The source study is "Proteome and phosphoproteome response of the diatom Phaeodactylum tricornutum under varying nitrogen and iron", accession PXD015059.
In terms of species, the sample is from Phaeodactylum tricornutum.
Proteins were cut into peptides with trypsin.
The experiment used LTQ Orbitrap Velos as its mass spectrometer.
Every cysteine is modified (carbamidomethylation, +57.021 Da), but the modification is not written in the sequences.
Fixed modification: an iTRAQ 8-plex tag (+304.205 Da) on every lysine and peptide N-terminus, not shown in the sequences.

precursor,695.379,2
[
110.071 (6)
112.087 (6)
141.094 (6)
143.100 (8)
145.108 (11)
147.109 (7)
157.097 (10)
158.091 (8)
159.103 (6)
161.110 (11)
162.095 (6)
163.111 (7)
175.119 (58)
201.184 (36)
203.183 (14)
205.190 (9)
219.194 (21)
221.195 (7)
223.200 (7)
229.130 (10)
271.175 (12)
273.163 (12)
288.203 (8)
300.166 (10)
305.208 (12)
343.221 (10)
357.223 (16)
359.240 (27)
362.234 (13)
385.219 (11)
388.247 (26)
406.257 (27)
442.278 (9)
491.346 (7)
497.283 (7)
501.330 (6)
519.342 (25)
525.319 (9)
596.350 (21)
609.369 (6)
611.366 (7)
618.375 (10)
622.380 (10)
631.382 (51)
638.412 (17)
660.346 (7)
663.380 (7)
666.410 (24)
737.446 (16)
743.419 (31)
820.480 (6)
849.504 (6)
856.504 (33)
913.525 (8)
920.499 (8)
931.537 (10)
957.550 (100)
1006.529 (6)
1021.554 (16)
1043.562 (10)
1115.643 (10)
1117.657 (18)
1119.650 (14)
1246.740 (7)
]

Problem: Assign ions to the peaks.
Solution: 175.119 -> y1; 288.203 -> y2; 359.240 -> y3; 406.257 -> b1; 519.342 -> b2; 666.410 -> b3; 737.446 -> b4; 158.091 -> y1-NH3; 271.175 -> y2-NH3; 442.278 -> y4-CH4SO; 660.346 -> y6-CH4SO; 920.499 -> y8-CH4SO; 501.330 -> b2-H2O; 820.480 -> b5-CH4SO; 491.346 -> a2; 638.412 -> a3; 663.380 -> p-CH4SO++; 112.087 -> immonium R-NH3

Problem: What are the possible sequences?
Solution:
  TLFAM(ox)M(ox)ALR (99%)

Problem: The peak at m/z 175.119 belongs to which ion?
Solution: The identity of the m/z 175.119 peak is y1: the last residue (R), charge 1+.

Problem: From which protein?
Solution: UDP-N-acetylglucosamine diphosphorylase (PHATRDRAFT_54703, B7G2T1), residues 141 to 149.

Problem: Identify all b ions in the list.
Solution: b1, b2, b3 and b4.